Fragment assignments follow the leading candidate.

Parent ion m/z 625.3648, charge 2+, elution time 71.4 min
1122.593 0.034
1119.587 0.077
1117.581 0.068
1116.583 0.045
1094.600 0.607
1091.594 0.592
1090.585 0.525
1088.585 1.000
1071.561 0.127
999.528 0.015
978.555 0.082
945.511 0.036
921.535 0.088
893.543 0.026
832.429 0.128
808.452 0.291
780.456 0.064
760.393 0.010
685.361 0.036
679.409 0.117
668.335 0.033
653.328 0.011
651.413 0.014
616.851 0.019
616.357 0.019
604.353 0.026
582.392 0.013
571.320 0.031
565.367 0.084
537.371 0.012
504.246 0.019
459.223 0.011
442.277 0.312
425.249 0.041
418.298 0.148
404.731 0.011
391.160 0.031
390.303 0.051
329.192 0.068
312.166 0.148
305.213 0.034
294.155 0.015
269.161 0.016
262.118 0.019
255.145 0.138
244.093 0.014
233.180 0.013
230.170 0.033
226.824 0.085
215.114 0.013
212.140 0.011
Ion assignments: y3 +GPR = 329.192; y4 +L = 442.277; y5 +E = 571.320; y6 +N = 685.361; y7 +F = 832.429; b1 +[TMTpro]-L = 418.298; b2 +F = 565.367; b3 +N = 679.409; b4 +E = 808.452; b5 +L = 921.535; b6 +G = 978.555; y2-NH3 = 255.145; y3-NH3 = 312.166; y4-NH3 = 425.249; y6-NH3 = 668.335; a1 = 390.303; a2 = 537.371; a3 = 651.413; a4 = 780.456; a5 = 893.543; precursor-H2O(2+) = 616.357; precursor-NH3(2+) = 616.851; int. FNE = 391.160; int. FNEL = 504.246; cleaved tag = 305.213
What it could be:
#1 [TMTpro]-LFNELGPR	99%
Modified residues: a TMTpro tag on the N-terminus
Bonds covered: 6 of 7
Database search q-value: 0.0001
Precursor neutral mass: 1248.715 Da

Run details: Digestion was done with trypsin. Acquisition was done on Orbitrap Fusion Lumos.